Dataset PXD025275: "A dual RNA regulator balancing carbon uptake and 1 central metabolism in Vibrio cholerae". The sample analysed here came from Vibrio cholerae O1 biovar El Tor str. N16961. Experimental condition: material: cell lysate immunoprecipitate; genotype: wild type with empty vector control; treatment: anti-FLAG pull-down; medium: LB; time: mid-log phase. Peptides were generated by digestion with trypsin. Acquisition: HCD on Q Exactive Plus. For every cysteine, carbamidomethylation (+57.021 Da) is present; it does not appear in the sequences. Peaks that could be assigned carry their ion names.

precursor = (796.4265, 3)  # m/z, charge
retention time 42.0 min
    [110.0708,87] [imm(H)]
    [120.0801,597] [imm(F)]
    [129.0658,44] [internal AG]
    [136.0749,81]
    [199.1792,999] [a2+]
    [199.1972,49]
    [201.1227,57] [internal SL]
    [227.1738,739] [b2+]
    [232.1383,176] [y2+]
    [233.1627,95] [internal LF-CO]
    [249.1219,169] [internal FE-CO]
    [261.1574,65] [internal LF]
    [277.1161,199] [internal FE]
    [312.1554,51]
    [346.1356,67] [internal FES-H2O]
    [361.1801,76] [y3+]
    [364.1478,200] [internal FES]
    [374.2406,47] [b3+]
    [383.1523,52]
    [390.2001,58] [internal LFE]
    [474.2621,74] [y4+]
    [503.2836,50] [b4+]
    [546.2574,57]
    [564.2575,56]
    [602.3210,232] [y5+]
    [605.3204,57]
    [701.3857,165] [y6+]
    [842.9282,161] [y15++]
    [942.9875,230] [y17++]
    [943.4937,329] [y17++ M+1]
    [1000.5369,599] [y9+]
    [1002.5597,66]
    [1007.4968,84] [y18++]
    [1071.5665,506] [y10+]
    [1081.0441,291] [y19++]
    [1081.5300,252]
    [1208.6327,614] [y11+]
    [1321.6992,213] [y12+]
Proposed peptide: ILFESLSFEIHAGELVQIEGR
P(correct): 0.99
Modifications: none
Error: +1.8 ppm
Share of listed intensity explained: 91%
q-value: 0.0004
Source protein: Cytochrome c biogenesis ATP-binding export protein CcmA (ccmA, Q9KQE3)
Neutral mass: 2386.258 Da